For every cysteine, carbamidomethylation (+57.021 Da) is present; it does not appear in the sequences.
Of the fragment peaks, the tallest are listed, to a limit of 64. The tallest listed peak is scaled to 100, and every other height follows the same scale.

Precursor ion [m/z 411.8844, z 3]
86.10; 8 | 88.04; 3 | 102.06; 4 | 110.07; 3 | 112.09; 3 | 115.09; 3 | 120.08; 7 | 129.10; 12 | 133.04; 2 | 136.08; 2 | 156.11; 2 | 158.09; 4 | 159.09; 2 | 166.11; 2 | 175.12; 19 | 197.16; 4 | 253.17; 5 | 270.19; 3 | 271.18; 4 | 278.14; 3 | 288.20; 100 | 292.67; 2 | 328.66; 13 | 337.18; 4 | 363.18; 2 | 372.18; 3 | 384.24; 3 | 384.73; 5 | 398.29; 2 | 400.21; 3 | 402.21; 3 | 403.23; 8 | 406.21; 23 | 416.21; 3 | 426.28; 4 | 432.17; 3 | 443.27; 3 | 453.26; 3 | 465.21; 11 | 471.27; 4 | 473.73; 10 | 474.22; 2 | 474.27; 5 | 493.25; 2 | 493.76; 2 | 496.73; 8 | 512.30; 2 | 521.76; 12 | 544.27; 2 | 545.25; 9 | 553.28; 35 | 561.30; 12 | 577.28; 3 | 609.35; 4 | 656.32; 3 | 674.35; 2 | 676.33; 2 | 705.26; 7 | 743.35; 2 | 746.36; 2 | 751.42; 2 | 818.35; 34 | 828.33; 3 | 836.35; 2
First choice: KLRCDSADLR (0.99)
Molecular formula: C49H88N18O17S
Monoisotopic mass: 1232.6296 Da
Protein: Bcl-2-associated transcription factor 1 (BCLAF1, Q9NYF8)
Protein's organism: Homo sapiens
Neutral mass: 1232.631 Da
Residues whose order the peaks leave open: none
What each peak is: 86.10 [imm. L/I], 88.04 [imm. D], 112.09 [imm. R-NH3], 133.04 [imm. C(cam)], 158.09 [y1-NH3], 175.12 [y1], 270.19 [y2-H2O], 271.18 [y2-NH3], 288.20 [y2], 328.66 [b5-NH3²⁺], 337.18 [b5²⁺], 372.18 [b6-NH3²⁺], 398.29 [b3], 403.23 [y3], 406.21 [parent-NH3³⁺], 416.21 [b7²⁺], 432.17 [int. RCD], 465.21 [b8-NH3²⁺], 473.73 [b8²⁺], 474.27 [y4], 496.73 [y8²⁺], 545.25 [int. LRCD], 553.28 [y9²⁺], 561.30 [y5], 656.32 [b5-NH3], 676.33 [y6], 743.35 [b6-NH3], 818.35 [y7-H2O], 836.35 [y7]

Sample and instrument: Source organism: Homo sapiens. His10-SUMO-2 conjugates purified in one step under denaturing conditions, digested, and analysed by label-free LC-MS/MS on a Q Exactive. Experimental condition: strain: U2OS; treatment: hydroxyurea; time: 2 h; extract: His10-SUMO-2 conjugate purification (denaturing). Digested with trypsin. Peptide fragmentation: HCD.